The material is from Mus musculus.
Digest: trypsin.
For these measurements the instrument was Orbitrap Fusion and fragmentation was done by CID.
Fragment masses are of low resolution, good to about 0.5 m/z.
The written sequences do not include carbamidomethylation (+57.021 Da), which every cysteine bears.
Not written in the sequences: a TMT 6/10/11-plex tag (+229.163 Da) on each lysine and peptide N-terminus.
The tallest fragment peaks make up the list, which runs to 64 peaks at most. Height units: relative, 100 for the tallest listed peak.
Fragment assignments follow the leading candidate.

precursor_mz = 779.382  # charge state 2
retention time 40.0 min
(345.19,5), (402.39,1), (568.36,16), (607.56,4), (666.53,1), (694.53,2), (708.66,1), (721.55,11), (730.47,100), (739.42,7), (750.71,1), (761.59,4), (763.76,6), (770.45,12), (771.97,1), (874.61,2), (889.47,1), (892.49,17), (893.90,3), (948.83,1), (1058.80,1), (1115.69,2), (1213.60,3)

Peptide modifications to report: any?
Yes; phosphorylation on S4.

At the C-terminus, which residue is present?
Residue: lysine (K).

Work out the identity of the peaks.
  345.19 b1
  402.39 b2
  568.36 b4-H3PO4
  607.56 y4
  730.47 precursor-H3PO4^2
  763.76 b5
  770.45 precursor-H2O^2
  874.61 y7-H2O
  892.49 y7
  1058.80 y9-H3PO4
  1115.69 y10-H3PO4
  1213.60 y10

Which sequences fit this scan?
- DGPS[+79.9663]PTSGSSK (99%)

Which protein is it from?
Ryanodine receptor 2 (Ryr2, E9Q401), residues 2359 to 2369.